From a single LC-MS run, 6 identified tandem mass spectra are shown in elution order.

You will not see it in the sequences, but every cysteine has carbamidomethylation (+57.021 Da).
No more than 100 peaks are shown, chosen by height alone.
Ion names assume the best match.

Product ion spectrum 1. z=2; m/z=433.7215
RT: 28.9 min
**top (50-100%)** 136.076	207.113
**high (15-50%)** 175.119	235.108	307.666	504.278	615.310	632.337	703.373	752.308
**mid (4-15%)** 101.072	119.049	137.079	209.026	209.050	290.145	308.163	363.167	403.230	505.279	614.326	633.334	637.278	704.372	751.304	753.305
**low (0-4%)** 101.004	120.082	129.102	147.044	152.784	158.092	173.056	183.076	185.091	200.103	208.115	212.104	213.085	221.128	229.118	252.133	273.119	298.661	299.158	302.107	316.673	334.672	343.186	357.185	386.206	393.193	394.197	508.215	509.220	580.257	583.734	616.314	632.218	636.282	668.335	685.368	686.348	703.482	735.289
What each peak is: 101.072 imm Q, 136.076 imm Y, 137.079 imm Y M+1, 158.092 y1-17, 175.119 y1, 200.103 int(AQ), 207.113 a2, 208.115 a2 M+1, 229.118 int(LD), 235.108 b2, 273.119 y2-17, 290.145 y2, 307.666 y5-18^2, 316.673 y5^2, 343.186 y6-18^2, 363.167 b3, 386.206 y3-17, 403.230 y3, 504.278 y4, 505.279 y4 M+1, 614.326 y5-18, 615.310 y5-17, 616.314 y5-17 M+1, 632.337 y5, 633.334 y5 M+1, 685.368 y6-18, 686.348 y6-17, 703.373 y6, 704.372 y6 M+1
Hits: {"YAQTLDR": "high"}
Modified residues: none | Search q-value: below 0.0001

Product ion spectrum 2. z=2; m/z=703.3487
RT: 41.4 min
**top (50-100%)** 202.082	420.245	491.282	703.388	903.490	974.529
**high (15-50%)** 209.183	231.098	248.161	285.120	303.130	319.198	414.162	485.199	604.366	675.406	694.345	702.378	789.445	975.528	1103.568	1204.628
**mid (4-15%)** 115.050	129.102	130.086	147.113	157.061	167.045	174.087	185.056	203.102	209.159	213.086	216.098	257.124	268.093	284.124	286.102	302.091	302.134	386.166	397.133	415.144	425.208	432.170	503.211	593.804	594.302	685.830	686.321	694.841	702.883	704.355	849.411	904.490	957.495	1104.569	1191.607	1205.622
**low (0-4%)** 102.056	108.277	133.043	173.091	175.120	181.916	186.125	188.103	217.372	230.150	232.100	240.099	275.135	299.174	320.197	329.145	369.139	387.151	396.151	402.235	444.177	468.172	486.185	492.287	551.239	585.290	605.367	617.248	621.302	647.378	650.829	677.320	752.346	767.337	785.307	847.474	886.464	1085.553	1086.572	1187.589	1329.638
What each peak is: 102.056 imm E, 129.102 y1-18, 130.086 y1-17, 147.113 y1, 173.091 int(AT), 174.087 a2, 185.056 b2-17, 188.103 int(NT-28), 202.082 b2, 203.102 int(TE-28), 213.086 int(TE-18), 216.098 int(NT), 230.150 y2-18, 231.098 int(TE), 232.100 int(TE) M+1, 248.161 y2, 275.135 a3, 284.124 int(TEA-18), 285.120 b3-18, 286.102 b3-17, 299.174 int(NAL), 302.134 int(TEA), 303.130 b3, 319.198 y3, 402.235 y4-18, 414.162 b4-18, 415.144 b4-17, 420.245 y4, 432.170 b4, 485.199 b5-18, 486.185 b5-17, 491.282 y5, 492.287 y5 M+1, 503.211 b5, 593.804 y12-18^2, 594.302 y12-18^2 M+1, 604.366 y6, 605.367 y6 M+1, 617.248 b6, 650.829 y13-18^2, 675.406 y7, 694.345 parent-18^2, 694.841 parent-18^2 M+1, 785.307 b8-17, 789.445 y8, 886.464 y9-17, 903.490 y9, 904.490 y9 M+1, 957.495 y10-17, 974.529 y10, 975.528 y10 M+1, 1085.553 y11-18, 1103.568 y11, 1104.569 y11 M+1, 1187.589 y12-17
Hits: {"SNTEANNALATATK": "high"}
Modified residues: none | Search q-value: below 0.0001

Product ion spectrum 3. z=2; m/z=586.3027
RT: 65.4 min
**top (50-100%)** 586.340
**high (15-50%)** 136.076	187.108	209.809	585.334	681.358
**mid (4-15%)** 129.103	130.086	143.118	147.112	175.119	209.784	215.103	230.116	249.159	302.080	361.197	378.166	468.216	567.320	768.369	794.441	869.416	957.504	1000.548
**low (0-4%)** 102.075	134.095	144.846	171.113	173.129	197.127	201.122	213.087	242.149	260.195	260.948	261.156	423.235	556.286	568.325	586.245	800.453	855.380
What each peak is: 129.103 y1-18, 130.086 y1-17, 136.076 imm Y, 143.118 int(LG-28), 147.112 y1, 171.113 int(LG), 187.108 a2, 215.103 b2, 261.156 y2, 378.166 b3, 681.358 y6, 794.441 y7, 957.504 y8
Hits: {"DVYLGTYVNK": "high"}
Modified residues: none | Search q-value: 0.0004

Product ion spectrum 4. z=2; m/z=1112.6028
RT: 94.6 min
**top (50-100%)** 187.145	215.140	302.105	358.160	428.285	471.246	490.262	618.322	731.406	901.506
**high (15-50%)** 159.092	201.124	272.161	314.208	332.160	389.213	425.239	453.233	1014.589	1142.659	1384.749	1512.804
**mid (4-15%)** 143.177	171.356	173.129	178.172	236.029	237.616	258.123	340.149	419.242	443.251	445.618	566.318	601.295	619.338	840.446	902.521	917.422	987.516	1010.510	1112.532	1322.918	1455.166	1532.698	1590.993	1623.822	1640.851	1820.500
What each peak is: 215.140 a2, 340.149 b3-18, 358.160 b3, 389.213 y3, 443.251 a4, 453.233 b4-18, 471.246 b4, 490.262 y4, 566.318 b5-18, 601.295 y5-17, 618.322 y5, 731.406 y6, 840.446 b7, 901.506 y8, 1014.589 y9, 1142.659 y10, 1384.749 y12, 1512.804 y13, 1623.822 y14-17, 1640.851 y14
Hits: {"ELDLLQQNQQLGLLQTNQK": "high"}
Modified residues: none | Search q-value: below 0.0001

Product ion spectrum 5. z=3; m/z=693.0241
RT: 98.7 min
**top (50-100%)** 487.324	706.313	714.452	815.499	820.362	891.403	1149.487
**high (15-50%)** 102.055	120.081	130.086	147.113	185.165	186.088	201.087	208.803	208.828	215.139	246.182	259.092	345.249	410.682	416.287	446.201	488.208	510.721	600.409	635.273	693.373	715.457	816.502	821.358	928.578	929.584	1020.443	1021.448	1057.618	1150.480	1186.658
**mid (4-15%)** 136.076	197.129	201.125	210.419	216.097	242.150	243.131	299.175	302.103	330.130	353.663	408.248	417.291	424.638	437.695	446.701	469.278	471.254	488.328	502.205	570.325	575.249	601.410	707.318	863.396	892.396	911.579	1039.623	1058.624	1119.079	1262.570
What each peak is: 102.055 imm E, 120.081 imm F, 130.086 y1-17, 147.113 y1, 186.088 int(AN), 197.129 int(LT-18), 201.087 int(AE), 215.139 int(LT), 216.097 int(TN), 242.150 int(AAV), 246.182 y2, 259.092 int(EE), 330.130 int(AEE), 345.249 y3, 353.663 b6^2, 408.248 y8^2, 410.682 b7^2, 416.287 y4, 417.291 y4 M+1, 437.695 b8-17^2, 446.201 b8^2, 446.701 b8^2 M+1, 487.324 y5, 488.208 b4, 488.328 y5 M+1, 502.205 b9-17^2, 510.721 b9^2, 575.249 b10^2, 600.409 y6, 601.410 y6 M+1, 635.273 b5, 706.313 b6, 707.318 b6 M+1, 714.452 y7, 715.457 y7 M+1, 815.499 y8, 816.502 y8 M+1, 820.362 b7, 821.358 b7 M+1, 863.396 a8, 891.403 b8, 928.578 y9, 929.584 y9 M+1, 1020.443 b9, 1021.448 b9 M+1, 1039.623 y10-18, 1057.618 y10, 1058.624 y10 M+1, 1149.487 b10, 1150.480 b10 M+1, 1186.658 y11, 1262.570 b11
Hits: {"DRSEFANAEELTNLAAVVK": "high"}
Modified residues: none | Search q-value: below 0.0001

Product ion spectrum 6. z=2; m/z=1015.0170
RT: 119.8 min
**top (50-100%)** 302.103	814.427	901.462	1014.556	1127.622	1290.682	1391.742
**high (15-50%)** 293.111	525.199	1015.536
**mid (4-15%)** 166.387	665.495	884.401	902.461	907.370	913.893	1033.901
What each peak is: 293.111 int(YE), 525.199 b4, 814.427 y8, 884.401 b7-18, 901.462 y9, 902.461 y9 M+1, 1127.622 y11, 1290.682 y12, 1391.742 y13
Hits: {"MTYEITYIISPAIDEAAK": "fairly high"}
Modified residues: none | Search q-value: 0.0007

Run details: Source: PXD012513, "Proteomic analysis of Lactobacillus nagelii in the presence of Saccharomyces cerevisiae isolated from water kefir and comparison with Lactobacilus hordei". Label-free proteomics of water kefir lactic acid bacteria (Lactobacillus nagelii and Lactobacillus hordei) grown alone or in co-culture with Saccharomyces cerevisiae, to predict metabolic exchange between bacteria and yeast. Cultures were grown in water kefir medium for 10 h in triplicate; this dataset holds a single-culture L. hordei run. Cultures TCA-precipitated, acetone washed, urea lysis with glass-bead disruption, DTT reduction, chloroacetamide alkylation, trypsin digestion, C18 desalting; nanoLC C18 120 min gradient on Q Exactive HF, data-dependent HCD, label-free. Experimental condition: organism: Liquorilactobacillus hordei; strain: TMW 1.1822; material: whole culture cells; treatment: none (single culture); time: 10 hour; medium: water kefir medium. The proteins underwent trypsin digestion. For these measurements the instrument was Q Exactive HF and fragmentation was done by HCD.